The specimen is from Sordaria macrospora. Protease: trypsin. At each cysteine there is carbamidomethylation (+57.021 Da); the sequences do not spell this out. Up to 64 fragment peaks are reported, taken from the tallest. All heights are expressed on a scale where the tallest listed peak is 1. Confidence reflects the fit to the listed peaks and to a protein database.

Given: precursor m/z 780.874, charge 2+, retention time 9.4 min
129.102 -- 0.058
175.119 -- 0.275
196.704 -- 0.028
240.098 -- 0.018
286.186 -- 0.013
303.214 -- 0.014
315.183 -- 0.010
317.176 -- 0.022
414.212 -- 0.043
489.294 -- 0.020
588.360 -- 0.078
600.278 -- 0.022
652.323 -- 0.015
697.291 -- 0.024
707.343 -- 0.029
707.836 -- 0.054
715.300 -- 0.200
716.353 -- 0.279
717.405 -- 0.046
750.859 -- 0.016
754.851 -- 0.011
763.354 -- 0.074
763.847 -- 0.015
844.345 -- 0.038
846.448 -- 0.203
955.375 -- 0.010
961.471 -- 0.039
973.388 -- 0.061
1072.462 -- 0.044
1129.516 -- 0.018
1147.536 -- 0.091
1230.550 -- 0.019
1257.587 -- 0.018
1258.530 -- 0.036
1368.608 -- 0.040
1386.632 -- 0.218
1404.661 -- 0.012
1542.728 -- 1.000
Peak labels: 175.12 (y1) | 303.21 (y2) | 489.29 (y3) | 588.36 (y4) | 717.41 (y5) | 846.45 (y6) | 961.47 (y7) | 1147.54 (y9) | 652.32 (y10(2+)) | 716.35 (y11(2+)) | 414.21 (b3) | 600.28 (b5) | 715.30 (b6) | 844.35 (b7) | 973.39 (b8) | 1072.46 (b9) | 1258.53 (b10) | 1386.63 (b11) | 286.19 (y2-NH3) | 1129.52 (y9-H2O) | 707.34 (y11-H2O(2+)) | 707.84 (y11-NH3(2+)) | 240.10 (b2-H2O) | 697.29 (b6-H2O) | 955.38 (b8-H2O) | 1368.61 (b11-H2O) | 315.18 (internal WK)
Proposed peptides: {"EQRGEDEEVWKR": "99%"}
Monoisotopic mass: 1559.7328 Da
Bond coverage: 10 of 11
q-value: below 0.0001
Protein match: Glutathione S-transferase (SMACR_01241, A0A8S8ZHI3)
Residues: 280-291
Species: Sordaria macrospora
Neutral mass: 1559.733 Da
Residues the ladder does not order: G4-E5